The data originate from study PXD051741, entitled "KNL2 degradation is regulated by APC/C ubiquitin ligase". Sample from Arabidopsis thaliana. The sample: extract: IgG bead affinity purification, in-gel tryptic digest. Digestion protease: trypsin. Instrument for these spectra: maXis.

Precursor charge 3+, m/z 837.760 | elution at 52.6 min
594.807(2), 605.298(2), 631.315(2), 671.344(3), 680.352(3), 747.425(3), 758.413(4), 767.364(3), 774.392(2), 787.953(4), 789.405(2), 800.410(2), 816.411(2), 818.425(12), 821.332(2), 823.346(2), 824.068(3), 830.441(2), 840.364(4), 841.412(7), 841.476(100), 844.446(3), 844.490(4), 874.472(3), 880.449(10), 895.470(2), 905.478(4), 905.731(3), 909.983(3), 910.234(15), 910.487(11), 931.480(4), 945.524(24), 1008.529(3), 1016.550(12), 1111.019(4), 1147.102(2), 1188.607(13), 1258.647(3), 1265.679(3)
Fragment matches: 818.425 -> y8; 1188.607 -> y12; 594.807 -> y12++; 816.411 -> y16++; 767.364 -> b7; 880.449 -> b8; 800.410 -> y8-H2O
Possible identities:
- [Delta:H(2)C(2)]-EGLQANQLPQFAPSSVPASSTVEK (35%)
Precursor neutral mass: 2510.258 Da